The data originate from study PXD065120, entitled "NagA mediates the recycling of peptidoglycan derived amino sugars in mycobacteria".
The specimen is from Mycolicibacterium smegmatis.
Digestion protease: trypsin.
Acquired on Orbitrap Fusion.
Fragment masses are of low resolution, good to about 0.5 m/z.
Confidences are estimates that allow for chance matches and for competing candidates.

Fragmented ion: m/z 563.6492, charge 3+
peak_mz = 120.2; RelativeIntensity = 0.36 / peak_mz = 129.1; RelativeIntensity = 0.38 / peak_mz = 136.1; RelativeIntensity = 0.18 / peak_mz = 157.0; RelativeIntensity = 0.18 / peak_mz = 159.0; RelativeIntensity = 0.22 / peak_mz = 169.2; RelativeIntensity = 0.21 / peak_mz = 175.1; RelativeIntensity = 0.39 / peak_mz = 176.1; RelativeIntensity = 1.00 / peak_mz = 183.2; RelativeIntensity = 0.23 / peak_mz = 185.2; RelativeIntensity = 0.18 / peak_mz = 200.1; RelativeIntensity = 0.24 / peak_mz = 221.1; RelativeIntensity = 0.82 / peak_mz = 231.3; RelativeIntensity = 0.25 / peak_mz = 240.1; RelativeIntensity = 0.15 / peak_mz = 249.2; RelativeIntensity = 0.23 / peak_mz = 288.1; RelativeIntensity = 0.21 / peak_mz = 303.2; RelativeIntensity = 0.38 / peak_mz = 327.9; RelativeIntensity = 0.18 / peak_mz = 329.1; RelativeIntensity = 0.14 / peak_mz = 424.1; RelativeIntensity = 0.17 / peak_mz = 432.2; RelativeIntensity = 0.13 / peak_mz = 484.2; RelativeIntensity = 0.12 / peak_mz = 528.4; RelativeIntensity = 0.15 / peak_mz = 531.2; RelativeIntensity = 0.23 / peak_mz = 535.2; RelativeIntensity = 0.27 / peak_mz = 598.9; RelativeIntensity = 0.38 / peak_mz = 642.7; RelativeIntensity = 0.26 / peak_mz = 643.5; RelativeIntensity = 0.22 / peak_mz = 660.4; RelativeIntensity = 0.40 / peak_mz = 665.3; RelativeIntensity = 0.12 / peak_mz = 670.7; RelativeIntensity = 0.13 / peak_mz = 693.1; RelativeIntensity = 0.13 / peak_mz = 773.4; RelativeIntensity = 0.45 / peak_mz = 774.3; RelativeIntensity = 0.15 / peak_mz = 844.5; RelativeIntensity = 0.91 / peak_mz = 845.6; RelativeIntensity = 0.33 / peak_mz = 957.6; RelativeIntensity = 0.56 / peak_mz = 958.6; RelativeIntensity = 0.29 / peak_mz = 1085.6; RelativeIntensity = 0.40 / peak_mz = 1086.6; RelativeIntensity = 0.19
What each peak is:
  175.1 y1 +R
  303.2 y2 +K
  432.2 y3 +E
  531.2 y4 +V
  660.4 y5 +E
  773.4 y6 +L
  844.5 y7 +A
  957.6 y8 +L
  1085.6 y9 +Q
  642.7 y11(2+) +AQ
  249.2 b2 +FT
  157.0 y1-18
  288.1 b3-18
  221.1 a2
  120.2 imm F
  774.3 y6+i
  845.6 y7+i
  958.6 y8+i
  1086.6 y9+i
Possible sequences:
1. FTGVAQQLALEVEKR, almost certain
PTMs: none; Elemental formula: C75H125N21O23; Intensity explained: 58%; Bonds covered: 11 of 14